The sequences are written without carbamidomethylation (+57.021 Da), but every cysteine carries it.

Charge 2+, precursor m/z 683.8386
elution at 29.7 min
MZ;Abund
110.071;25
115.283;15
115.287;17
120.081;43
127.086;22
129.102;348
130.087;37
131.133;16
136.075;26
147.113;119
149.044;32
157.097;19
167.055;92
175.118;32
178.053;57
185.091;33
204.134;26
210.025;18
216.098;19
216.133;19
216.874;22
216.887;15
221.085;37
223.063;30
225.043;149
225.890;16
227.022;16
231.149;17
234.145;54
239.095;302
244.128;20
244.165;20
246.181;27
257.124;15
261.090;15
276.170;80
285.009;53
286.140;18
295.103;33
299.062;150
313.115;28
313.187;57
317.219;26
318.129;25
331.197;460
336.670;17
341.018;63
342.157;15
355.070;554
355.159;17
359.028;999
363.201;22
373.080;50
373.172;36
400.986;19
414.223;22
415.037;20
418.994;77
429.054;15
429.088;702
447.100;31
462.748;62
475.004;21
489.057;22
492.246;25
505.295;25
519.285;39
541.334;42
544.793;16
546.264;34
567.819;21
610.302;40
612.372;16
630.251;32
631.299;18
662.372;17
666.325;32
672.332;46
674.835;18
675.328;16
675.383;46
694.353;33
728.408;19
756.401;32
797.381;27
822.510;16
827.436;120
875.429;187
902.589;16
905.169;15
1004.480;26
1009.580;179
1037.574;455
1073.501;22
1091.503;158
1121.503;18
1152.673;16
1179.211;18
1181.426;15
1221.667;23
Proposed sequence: FKSEPCVSGEVK
Certainty: 80%
Precursor neutral mass: 1365.663 Da
Annotated peaks: 120.081 (immonium F); 129.102 (y1-H2O); 130.087 (y1-NH3); 147.113 (y1); 246.181 (y2); 276.170 (b2); 363.201 (b3); 492.246 (b4); 519.285 (y5); 610.302 (y11^2); 674.835 (precursor-H2O^2); 675.328 (precursor-NH3^2); 875.429 (y8); 1004.480 (y9); 1073.501 (y10-H2O); 1091.503 (y10); 1121.503 (b10)

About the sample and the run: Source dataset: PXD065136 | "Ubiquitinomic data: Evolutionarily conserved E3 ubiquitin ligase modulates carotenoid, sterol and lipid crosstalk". Species: Phaffia rhodozyma. Sample details: strain: CBS 6938; genotype: wild type; material: cells; time: 12 h culture; extract: K-ε-GG ubiquitin remnant peptide enrichment. For digestion, trypsin was used. Setup: Q Exactive HF-X, HCD.